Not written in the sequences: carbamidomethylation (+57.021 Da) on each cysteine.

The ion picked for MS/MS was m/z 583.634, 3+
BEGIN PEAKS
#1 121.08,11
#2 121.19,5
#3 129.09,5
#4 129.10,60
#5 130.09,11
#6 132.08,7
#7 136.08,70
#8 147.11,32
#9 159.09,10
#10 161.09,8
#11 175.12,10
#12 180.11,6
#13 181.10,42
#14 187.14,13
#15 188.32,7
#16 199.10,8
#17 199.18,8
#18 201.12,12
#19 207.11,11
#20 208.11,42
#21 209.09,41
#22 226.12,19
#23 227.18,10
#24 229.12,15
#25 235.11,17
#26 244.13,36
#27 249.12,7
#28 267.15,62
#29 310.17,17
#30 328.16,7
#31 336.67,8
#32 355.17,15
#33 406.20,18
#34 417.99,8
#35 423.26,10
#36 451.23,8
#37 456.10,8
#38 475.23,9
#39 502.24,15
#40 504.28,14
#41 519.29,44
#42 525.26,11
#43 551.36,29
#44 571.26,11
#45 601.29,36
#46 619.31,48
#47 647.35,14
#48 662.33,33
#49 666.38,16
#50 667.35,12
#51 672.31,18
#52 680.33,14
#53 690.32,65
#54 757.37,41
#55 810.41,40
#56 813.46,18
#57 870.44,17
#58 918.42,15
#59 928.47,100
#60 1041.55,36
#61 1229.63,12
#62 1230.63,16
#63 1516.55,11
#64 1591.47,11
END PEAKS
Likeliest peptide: QPFFSTIDFDKLYK
Estimated probability: 99%
Elemental formula: C85H121N17O23
Theoretical neutral mass: 1747.8821 Da
Protein's organism: Mytilus edulis
Residues whose order the peaks leave open: Q1-P2, S5-T6
Fragment assignments: 928.47: y7, 136.08: immonium Y, 690.32: b6-H2O, 129.10: y1-H2O, 208.11: b2-H2O, 209.09: b2-NH3, 244.13: DK internal, 1041.55: y8, 147.11: y1, 551.36: y4, 226.12: b2, 813.46: y6, 310.17: y2, 235.11: FS internal, 666.38: y5, 1230.63: y10 M+1, 229.12: ID internal, 918.42: b8-H2O, 355.17: b3-H2O, 502.24: b4-H2O, 504.28: FDKL internal, 201.12: ID-CO internal, 1229.63: y10, 207.11: FS-CO internal, 130.09: y1-NH3, 423.26: y3

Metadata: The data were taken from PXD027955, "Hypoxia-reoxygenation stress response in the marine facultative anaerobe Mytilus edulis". In terms of species, the sample is from Mytilus edulis. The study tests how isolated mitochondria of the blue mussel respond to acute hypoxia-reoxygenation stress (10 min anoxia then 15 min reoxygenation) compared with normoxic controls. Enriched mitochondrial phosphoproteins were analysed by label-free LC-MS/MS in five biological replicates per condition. The sample: material: digestive gland mitochondria; extract: phosphoprotein enrichment; treatment: hypoxia-reoxygenation (10 min anoxia, 15 min reoxygenation). Peptides were generated by digestion with trypsin. For these measurements the instrument was Q Exactive.